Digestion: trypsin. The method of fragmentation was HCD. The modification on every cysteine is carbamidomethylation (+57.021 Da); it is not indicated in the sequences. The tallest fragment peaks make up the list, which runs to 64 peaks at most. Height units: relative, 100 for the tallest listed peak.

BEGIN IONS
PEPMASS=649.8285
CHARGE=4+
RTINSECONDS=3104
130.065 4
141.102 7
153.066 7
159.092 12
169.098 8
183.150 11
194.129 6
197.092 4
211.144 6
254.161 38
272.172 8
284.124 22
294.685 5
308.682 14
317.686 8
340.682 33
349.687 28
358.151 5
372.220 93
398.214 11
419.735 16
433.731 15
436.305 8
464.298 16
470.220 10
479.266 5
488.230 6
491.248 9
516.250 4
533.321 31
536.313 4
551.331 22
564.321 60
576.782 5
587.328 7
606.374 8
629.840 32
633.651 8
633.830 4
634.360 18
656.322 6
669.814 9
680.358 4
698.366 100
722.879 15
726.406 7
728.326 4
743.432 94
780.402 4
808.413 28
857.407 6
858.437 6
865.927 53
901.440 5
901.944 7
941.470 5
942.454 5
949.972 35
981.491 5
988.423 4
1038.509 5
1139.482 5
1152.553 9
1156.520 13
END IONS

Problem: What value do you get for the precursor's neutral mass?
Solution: 2595.285 Da, which is the difference m/z − 1.00728 multiplied by 4.

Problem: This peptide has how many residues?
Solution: It contains 23 residues.

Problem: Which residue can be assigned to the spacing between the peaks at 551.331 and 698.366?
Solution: The gap amounts to 147.035; the matching residue is methionine (M) with oxidation at residue mass 147.035.

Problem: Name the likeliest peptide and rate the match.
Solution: PRPLSM(ox)PADGNWMGIVDPFARPR, 99%

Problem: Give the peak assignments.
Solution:
* 272.172 = y2 +PR
* 743.432 = y6
* 372.220 = y6^2
* 479.266 = y8^2 +VD
* 564.321 = y10^2 +GI
* 629.840 = y11^2 +M
* 722.879 = y12^2 +W
* 808.413 = y14^2 +GN
* 865.927 = y15^2 +D
* 901.440 = y16^2 +A
* 949.972 = y17^2 +P
* 633.651 = y17^3
* 254.161 = b2 +PR
* 464.298 = b4 +PL
* 551.331 = b5 +S
* 698.366 = b6 +M(ox)
* 349.687 = b6^2
* 398.214 = b7^2 +P
* 433.731 = b8^2 +A
* 981.491 = b9 +D
* 491.248 = b9^2
* 1038.509 = b10 +G
* 1152.553 = b11 +N
* 576.782 = b11^2
* 669.814 = b12^2 +W
* 726.406 = y6-NH3
* 857.407 = y15-NH3^2
* 533.321 = b5-H2O
* 680.358 = b6-H2O
* 340.682 = b6-H2O^2
* 436.305 = a4
* 633.830 = p-CH4SO^4
* 141.102 = internal PA-CO
* 169.098 = internal PA
* 183.150 = internal PL-CO
* 211.144 = internal PL
* 284.124 = internal PAD
* 358.151 = internal GNW
* 488.230 = internal WMGI
* 159.092 = immonium W
* 901.944 = y16^2 isotope

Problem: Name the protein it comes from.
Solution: CNK3/IPCEF1 fusion protein (CNK3/IPCEF1, G9CGD6), residues 429 to 451; the same sequence is also encoded elsewhere (other genes: 1).

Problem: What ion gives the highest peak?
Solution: The ion b6 accounts for m/z 698.366: the first 6 residues (PRPLSM), charge 1+.